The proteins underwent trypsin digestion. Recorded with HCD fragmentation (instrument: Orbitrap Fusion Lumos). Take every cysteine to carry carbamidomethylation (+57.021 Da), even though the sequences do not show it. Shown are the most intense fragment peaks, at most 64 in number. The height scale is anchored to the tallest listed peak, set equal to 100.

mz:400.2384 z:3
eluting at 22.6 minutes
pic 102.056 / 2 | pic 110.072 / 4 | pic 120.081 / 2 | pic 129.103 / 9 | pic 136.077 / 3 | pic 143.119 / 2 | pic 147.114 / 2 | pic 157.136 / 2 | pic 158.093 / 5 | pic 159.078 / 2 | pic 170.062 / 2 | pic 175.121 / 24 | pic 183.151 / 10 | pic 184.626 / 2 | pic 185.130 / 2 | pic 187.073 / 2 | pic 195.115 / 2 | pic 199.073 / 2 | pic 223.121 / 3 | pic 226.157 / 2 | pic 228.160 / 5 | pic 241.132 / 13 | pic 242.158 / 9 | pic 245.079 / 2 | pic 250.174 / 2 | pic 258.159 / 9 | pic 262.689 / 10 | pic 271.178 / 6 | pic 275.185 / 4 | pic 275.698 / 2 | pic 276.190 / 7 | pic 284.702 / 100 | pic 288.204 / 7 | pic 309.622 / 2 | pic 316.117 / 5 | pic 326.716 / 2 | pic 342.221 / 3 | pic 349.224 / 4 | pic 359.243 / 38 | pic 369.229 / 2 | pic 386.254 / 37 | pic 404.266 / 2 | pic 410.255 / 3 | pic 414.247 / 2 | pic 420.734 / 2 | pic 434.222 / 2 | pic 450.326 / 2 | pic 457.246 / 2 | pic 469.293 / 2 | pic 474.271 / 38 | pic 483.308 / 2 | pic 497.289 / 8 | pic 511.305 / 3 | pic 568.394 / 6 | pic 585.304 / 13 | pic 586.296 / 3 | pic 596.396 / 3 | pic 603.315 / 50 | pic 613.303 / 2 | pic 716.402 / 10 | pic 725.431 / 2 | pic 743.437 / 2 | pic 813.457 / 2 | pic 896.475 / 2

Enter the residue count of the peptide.
Number of residues: 10.

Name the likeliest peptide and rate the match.
TRKPIEDALR [99%]

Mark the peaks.
102.056 immonium E | 157.136 internal AL-CO | 158.093 y1-NH3 | 159.078 internal DA-CO | 175.121 y1 | 184.626 b3-H2O++ | 185.130 internal AL | 187.073 internal DA | 226.157 internal KP | 241.132 b2-NH3 | 242.158 b4++ | 245.079 internal ED | 258.159 b2 | 271.178 y2-NH3 | 288.204 y2 | 316.117 internal EDA | 342.221 y3-NH3 | 359.243 y3 | 369.229 b3-NH3 | 386.254 b3 | 420.734 b7++ | 457.246 y4-NH3 | 474.271 y4 | 483.308 b4 | 568.394 a5 | 585.304 y5-H2O | 586.296 y5-NH3 | 596.396 b5 | 603.315 y5 | 716.402 y6 | 725.431 b6 | 813.457 y7

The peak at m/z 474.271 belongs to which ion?
The peak at m/z 474.271 belongs to y4, i.e. the last 4 residues (DALR), charge 1+.

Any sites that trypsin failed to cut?
Missed after R2; count 1.

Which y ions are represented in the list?
y1, y2, y3, y4, y5, y6 and y7.

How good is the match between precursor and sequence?
Theory gives m/z 400.2349; the error is then +8.7 ppm.